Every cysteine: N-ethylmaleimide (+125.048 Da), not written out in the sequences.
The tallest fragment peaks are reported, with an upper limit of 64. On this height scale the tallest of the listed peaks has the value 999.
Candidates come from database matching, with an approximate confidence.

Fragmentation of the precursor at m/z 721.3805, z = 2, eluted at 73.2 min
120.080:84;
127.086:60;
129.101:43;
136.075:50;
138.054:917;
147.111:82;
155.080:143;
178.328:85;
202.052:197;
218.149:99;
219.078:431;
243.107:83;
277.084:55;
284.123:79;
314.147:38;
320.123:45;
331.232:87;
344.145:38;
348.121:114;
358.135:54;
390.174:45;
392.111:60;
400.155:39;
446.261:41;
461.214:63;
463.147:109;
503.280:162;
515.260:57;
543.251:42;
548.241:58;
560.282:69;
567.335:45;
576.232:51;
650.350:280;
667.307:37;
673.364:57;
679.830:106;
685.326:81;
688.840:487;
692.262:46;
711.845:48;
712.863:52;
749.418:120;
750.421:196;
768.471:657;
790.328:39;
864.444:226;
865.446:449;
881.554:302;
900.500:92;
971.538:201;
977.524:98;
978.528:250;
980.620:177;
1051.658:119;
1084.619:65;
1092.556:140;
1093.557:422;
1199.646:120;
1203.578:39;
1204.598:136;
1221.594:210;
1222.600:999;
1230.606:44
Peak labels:
- y5, 567.335
- y8 +SFV, 900.500
- y9 +A, 971.538
- y10 +I, 1084.619
- y11 +D, 1199.646
- b2 +NQ, 243.107
- b3 +D, 358.135
- prec-NH3 2+, 712.863
- F immonium, 120.080
Candidate peptides:
1) NQDIASFVAHLAR (prob. 90%)
PTMs: none
Calculated monoisotopic mass: 1440.7474 Da
Bonds covered: 5 of 12
Order taken from the database: N1-Q2, S6-V8, A9-R13
Probable co-eluting peptide: AM[Oxidation]EDLDVFGDLAK, 2+, precursor 720.34. Ions: y1 147.111, y2 218.149, b2 219.078, y3 331.232, b3 348.121, y4 446.261, b4 463.147, y5 503.280, b5 576.232, y6 650.350, y7 749.418, b7 790.328, y8 864.444, y9 977.524, y10 1092.556, y11 1221.594

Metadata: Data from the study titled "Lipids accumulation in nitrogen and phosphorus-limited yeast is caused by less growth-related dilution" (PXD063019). The study covers Yarrowia lipolytica and Rhodotorula toruloides. The sample: strain: IFO0880; material: cells; method: label-free data-dependent acquisition, Orbitrap Fusion Lumos. Protein digestion was performed with trypsin. How were the ions fragmented? By HCD.